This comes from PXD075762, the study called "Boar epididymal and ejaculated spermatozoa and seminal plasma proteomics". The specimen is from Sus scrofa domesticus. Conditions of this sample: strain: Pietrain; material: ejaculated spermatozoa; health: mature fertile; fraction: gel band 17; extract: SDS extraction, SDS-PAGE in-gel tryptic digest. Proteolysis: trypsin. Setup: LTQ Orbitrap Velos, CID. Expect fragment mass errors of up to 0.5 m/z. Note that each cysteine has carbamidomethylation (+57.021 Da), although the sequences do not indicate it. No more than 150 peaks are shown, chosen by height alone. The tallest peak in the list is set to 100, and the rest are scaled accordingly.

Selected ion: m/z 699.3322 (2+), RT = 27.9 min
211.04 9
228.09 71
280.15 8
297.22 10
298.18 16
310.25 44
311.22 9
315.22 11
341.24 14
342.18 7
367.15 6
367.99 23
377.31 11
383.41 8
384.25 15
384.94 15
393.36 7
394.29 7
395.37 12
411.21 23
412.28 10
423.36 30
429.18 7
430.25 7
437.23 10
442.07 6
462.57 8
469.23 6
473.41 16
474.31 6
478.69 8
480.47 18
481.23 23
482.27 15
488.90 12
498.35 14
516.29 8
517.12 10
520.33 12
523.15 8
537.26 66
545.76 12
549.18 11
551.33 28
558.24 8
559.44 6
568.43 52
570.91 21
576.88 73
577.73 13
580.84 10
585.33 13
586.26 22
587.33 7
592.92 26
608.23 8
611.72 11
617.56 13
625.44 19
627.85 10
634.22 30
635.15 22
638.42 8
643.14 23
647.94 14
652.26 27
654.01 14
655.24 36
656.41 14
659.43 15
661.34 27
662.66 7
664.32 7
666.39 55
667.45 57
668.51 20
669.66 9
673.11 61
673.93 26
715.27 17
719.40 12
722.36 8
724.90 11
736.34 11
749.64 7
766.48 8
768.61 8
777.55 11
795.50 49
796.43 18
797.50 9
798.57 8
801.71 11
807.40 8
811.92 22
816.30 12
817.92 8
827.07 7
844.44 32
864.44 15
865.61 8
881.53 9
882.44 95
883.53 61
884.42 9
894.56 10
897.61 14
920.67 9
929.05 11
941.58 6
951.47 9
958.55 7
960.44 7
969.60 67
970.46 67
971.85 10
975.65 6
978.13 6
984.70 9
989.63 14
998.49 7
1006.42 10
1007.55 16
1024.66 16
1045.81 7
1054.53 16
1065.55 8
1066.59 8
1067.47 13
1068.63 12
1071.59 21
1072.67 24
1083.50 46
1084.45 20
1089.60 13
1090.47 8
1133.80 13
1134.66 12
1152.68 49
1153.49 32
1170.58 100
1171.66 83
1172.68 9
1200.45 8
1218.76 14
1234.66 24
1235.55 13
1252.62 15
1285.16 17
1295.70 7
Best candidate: LNSNSSEENLYK
Reliability: confident, 99%
Monoisotopic mass: 1396.6470 Da; Error: +2.0 ppm; Matched intensity: 36%; Backbone bonds with an ion: 9 of 11; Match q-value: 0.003; Neutral mass: 1396.650 Da
Fragment annotation: y2 = 310.25 | y3 = 423.36 | y4 = 537.26 | y5 = 666.39 | y6 = 795.50 | y7 = 882.44 | y8 = 969.60 | y9 = 1083.50 | y10 = 1170.58 | b2 = 228.09 | b3 = 315.22 | b4 = 429.18 | b5 = 516.29 | y4-NH3 = 520.33 | y7-H2O = 864.44 | y8-H2O = 951.47 | y9-H2O = 1065.55 | y9-NH3 = 1066.59 | b3-H2O = 297.22 | b3-NH3 = 298.18 | b4-H2O = 411.21 | b5-H2O = 498.35 | b6-H2O = 585.33 | b6-NH3 = 586.26 | b9-NH3 = 958.55 | b6-NH3 iso1 = 587.33 | y6 iso1 = 796.43 | y7-H2O iso1 = 865.61 | y7 iso1 = 883.53 | y9 iso1 = 1084.45 | y10 iso1 = 1171.66